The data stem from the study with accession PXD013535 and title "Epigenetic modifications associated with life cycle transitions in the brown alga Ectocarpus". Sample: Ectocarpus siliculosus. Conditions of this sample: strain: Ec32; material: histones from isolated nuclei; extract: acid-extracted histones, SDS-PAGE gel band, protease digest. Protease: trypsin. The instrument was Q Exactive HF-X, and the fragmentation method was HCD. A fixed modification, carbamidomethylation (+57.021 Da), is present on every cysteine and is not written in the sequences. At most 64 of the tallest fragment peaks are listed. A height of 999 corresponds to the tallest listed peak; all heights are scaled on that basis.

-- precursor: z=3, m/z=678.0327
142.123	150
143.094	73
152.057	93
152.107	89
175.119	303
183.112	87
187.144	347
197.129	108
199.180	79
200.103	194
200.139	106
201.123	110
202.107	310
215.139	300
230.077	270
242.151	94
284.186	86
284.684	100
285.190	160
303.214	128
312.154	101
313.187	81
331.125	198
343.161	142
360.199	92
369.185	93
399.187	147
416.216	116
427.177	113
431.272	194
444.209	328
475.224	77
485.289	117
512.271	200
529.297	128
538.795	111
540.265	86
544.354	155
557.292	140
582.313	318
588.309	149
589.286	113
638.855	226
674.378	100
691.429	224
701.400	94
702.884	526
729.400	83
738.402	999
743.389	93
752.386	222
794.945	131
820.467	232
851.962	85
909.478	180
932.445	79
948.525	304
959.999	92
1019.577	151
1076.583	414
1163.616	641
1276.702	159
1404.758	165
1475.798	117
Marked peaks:
175.119  y1
183.112  int LS-H2O
187.144  a2
197.129  b2-H2O
200.103  int AQ
201.123  int LS
215.139  b2
230.077  int DN
242.151  int IQ
303.214  y2
312.154  b3-H2O
313.187  int IAGA
331.125  int TDN
343.161  int DNI
416.216  a4
427.177  b4-NH3
431.272  y3
444.209  b4
529.297  a5
538.795  y9 2+
540.265  b5-NH3
544.354  y4
557.292  b5
582.313  y10 2+
638.855  y11 2+
674.378  y12 2+
691.429  y5
702.884  y13 2+
729.400  y14-H2O 2+
738.402  y14 2+
794.945  y15 2+
820.467  y6
851.962  y16 2+
909.478  y17 2+
948.525  y7
959.999  y18 2+
1076.583  y9
1163.616  y10
1276.702  y11
1404.758  y13
1475.798  y14
Proposed sequence: LTDNIAGALSGAQEFIQKR (near certain, 99%)
PTMs: none
Calculated monoisotopic mass: 2031.0749 Da
Explained intensity: 75%
Bond coverage: 17 of 18
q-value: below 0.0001
Protein's organism: Ectocarpus siliculosus
Neutral mass: 2031.076 Da